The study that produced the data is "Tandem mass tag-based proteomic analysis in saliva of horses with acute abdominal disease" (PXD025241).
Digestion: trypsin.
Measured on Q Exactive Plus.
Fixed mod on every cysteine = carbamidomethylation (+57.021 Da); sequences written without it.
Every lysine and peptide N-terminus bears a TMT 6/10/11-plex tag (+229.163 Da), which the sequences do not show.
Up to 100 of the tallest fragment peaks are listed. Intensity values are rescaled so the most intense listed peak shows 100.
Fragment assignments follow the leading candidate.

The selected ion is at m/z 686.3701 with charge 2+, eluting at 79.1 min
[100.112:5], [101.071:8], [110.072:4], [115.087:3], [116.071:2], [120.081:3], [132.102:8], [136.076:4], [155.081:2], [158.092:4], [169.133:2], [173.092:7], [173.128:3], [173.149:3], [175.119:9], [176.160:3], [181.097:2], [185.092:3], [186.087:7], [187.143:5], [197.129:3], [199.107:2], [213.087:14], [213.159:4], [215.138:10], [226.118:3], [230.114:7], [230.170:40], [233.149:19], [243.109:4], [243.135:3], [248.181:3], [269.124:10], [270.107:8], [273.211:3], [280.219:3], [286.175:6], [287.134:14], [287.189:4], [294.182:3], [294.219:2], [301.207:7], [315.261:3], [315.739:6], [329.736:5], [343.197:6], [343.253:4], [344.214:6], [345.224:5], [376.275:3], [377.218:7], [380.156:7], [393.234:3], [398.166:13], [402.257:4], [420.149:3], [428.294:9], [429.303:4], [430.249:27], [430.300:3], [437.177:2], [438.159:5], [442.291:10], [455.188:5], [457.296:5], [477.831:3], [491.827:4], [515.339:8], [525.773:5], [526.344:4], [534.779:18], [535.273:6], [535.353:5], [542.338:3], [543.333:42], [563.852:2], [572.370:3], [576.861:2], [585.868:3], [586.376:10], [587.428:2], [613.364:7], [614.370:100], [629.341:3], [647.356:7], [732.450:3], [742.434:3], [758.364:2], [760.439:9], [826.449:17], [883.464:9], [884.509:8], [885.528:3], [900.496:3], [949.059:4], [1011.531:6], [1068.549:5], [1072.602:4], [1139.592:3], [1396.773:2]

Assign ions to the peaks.
132.102: y1 +L
233.149: y2 +T
758.364: y8
301.207: b1 +A
430.249: b2 +E
543.333: b3 +L
614.370: b4 +A
826.449: b6 +PD
883.464: b7 +G
1011.531: b8 +Q
1068.549: b9 +G
1139.592: b10 +A
215.138: y2-H2O
286.175: y3-H2O
343.197: y4-H2O
273.211: a1
402.257: a2
515.339: a3
586.376: a4
230.114: int GAT
243.109: int GQG
270.107: int PDG
398.166: int PDGQ
455.188: int PDGQG
101.071: imm. Q
230.170: whole tag

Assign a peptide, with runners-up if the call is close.
AELAPDGQGATL (firm, 99%)

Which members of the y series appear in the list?
y1, y2 and y8.

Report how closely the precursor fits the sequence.
m/z calculated: 686.3695. Resulting error: +0.9 ppm.